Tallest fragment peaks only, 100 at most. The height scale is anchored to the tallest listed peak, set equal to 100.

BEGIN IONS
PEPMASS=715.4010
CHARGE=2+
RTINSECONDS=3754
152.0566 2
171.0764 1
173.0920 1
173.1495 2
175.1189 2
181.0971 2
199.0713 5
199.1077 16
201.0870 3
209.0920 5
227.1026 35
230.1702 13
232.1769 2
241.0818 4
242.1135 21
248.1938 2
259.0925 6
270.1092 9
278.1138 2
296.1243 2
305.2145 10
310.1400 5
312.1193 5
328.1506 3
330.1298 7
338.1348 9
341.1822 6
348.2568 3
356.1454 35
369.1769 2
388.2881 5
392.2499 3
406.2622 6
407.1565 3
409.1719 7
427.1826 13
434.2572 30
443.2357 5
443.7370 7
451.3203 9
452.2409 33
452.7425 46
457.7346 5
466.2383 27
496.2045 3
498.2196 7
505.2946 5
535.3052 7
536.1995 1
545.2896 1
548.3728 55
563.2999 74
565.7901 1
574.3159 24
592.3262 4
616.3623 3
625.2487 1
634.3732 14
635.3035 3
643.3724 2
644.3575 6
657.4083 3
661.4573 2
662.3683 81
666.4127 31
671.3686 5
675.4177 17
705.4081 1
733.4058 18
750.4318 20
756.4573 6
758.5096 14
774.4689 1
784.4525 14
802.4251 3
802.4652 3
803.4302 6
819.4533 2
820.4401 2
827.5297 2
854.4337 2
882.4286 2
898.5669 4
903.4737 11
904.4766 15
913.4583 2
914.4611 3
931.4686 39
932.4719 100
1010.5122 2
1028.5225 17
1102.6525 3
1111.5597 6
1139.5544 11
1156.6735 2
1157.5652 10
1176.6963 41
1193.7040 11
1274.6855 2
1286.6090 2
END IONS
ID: [TMTpro]-EAS[Phospho]PLPK[TMTpro]
ID confidence: confident, 99%
Modifications: a TMTpro tag on the N-terminus, phosphorylation on S3 and a TMTpro tag on K7; Calculated monoisotopic mass: 1428.7875 Da; Precursor mass error: -0.0 ppm; Share of listed intensity explained: 19%; Bonds covered: 6 of 6; Residues whose order the peaks leave open: none
Ion assignments: 305.2145 (intact tag); 406.2622 (a1); 434.2572 (b1); 451.3203 (y1); 505.2946 (b2); 548.3728 (y2); 574.3159 (b3-H3PO4); 661.4573 (y3); 666.4127 (p-H3PO4 2+); 671.3686 (b4-H3PO4); 758.5096 (y4); 784.4525 (b5-H3PO4); 827.5297 (y5-H3PO4); 854.4337 (a5); 882.4286 (b5); 898.5669 (y6-H3PO4)

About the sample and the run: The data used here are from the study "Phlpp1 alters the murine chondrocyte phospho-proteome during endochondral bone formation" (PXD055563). The sample was prepared from Mus musculus. Sample conditions: material: chondrocytes; extract: phosphopeptide enriched (Fe-NTA); fraction: 05. Peptides were generated by digestion with trypsin. Acquired on Orbitrap Fusion Lumos.